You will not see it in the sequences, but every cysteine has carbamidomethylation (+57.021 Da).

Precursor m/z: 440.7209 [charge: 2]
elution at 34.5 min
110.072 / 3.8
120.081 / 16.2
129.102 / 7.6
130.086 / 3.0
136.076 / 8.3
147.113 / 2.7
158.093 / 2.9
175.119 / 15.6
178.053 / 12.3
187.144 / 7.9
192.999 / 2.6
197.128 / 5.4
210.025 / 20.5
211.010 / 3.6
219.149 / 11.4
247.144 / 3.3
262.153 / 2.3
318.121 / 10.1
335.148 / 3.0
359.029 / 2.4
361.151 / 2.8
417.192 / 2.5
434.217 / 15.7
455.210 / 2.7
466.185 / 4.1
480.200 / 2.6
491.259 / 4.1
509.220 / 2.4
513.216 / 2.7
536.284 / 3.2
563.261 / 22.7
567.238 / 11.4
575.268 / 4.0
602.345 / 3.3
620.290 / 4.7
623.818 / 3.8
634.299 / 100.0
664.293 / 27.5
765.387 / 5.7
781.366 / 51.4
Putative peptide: VFAEVCR
P(correct): 99%
PTMs: only the fixed ones
Chemical formula: C38H61N11O11S
Monoisotopic mass: 879.4273 Da
Precursor mass error: -0.0 ppm
Intensity explained: 60%
Bonds covered: 6 of 6
Protein match: AB hydrolase-1 domain-containing protein (CHLRE_12g489200v5, A0A2K3D289)
Stretches of unproven order: none
Peak assignments:
- immonium F, 120.08
- y_1-NH3, 158.09
- y_1, 175.12
- a_2, 219.15
- b_2, 247.14
- y_2-NH3, 318.12
- y_2, 335.15
- y_3-NH3, 417.19
- y_3, 434.22
- y_4, 563.26
- y_5, 634.30
- y_6, 781.37

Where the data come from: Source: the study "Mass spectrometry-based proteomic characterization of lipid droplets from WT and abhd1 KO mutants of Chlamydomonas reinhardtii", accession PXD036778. Taxon: Chlamydomonas reinhardtii. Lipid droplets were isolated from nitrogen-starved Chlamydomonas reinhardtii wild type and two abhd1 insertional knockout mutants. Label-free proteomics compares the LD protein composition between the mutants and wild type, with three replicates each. Recorded for this sample: material: isolated lipid droplets; treatment: nitrogen starvation; genotype: abhd1-1 knockout. Digestion: trypsin. Note that the instrument was Q Exactive HF.